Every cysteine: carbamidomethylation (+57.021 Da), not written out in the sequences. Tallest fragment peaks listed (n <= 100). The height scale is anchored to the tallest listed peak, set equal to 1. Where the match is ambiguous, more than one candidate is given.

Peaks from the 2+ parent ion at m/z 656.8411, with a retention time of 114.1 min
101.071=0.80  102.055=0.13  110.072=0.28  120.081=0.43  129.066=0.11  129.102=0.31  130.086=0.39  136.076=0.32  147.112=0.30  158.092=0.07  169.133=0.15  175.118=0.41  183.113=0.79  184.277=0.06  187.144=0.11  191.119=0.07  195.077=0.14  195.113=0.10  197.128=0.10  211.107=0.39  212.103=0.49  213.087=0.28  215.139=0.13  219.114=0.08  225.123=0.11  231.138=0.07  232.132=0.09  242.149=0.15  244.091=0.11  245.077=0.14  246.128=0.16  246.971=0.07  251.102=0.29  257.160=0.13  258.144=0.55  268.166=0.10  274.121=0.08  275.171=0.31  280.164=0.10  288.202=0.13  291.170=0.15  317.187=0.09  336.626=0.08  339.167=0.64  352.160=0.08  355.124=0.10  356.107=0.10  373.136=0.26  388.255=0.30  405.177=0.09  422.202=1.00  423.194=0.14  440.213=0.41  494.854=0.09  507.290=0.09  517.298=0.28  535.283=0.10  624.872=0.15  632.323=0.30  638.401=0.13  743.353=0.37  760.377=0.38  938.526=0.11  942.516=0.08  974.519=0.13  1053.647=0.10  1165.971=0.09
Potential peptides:
  (pyro)-QVQTLQDELQK: 0.99
Chemical formula: C56H93N15O21; Monoisotopic mass: 1311.6670 Da; Precursor error: +0.5 ppm; Protein: Microtubule-actin cross-linking factor 1, isoforms 1/2/3/4/5 (MACF1, Q9UPN3); Measured neutral mass: 1311.668 Da; Order not shown by the fragments: Q1-V2
Peak labels:
imm. Q	101.071
imm. E	102.055
y1-H2O+	129.102
y1-NH3+	130.086
y1+	147.112
a2+	183.113
int TL-CO	187.144
int TL-H2O	197.128
b2+	211.107
int TL	215.139
int LQ	242.149
int QD	244.091
int DE	245.077
y2-H2O+	257.160
y2-NH3+	258.144
y2+	275.171
b3+	339.167
int QDE-H2O	355.124
int QDE	373.136
y3+	388.255
b4-H2O+	422.202
b4+	440.213
y4+	517.298
b5-H2O+	535.283
y5+	632.323
y6-NH3+	743.353
y6+	760.377
y8+	974.519

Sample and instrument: Sample organism: Homo sapiens. Experimental condition: strain: HUVEC (primary human umbilical vein endothelial cells); material: endothelial cells; treatment: interleukin 1-beta; extract: nuclear protein fraction; method: label-free DDA, Q Exactive. Enzyme used for proteolysis: trypsin. MS2 fragmentation method: HCD.